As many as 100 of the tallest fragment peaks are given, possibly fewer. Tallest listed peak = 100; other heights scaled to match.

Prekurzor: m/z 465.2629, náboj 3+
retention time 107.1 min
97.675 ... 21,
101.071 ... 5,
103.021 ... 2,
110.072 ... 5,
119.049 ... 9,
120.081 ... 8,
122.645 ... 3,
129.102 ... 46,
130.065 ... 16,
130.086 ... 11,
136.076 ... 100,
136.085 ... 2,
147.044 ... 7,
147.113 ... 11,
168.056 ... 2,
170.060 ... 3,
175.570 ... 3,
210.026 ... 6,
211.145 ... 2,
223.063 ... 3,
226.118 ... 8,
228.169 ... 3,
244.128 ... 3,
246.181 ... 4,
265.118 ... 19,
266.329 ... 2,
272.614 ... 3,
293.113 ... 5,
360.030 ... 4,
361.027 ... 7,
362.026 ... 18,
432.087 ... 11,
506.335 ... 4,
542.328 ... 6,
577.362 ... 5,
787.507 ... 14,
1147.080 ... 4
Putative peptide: YEADKPLAFLVK
Confidence: 99%
PTMs: none
Chemical formula: C67H104N14O18
Monoisotopic mass: 1392.7653 Da
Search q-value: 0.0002
Protein: G domain-containing protein (LtaPh_3527800, A0A640KT56)
Location: 527-538
Precursor neutral mass: 1392.767 Da
Residues whose order the peaks leave open: Y1-E2, A3-K5, P6-A8, F9-L10
Interpreted peaks:
147.113  y1
246.181  y2
506.335  y4
787.507  y7
293.113  b2
129.102  y1-H2O
130.086  y1-NH3
228.169  y2-H2O
542.328  y10-H2O(2+)
265.118  a2
211.145  int(PL)
244.128  int(DK)
120.081  F immonium
136.076  Y immonium

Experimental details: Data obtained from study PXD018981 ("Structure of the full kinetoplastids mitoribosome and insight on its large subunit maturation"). The study's record names Leishmania tarentolae and Trypanosoma cruzi cruzi. Protein cleavage by trypsin. These are HCD spectra acquired on Q Exactive.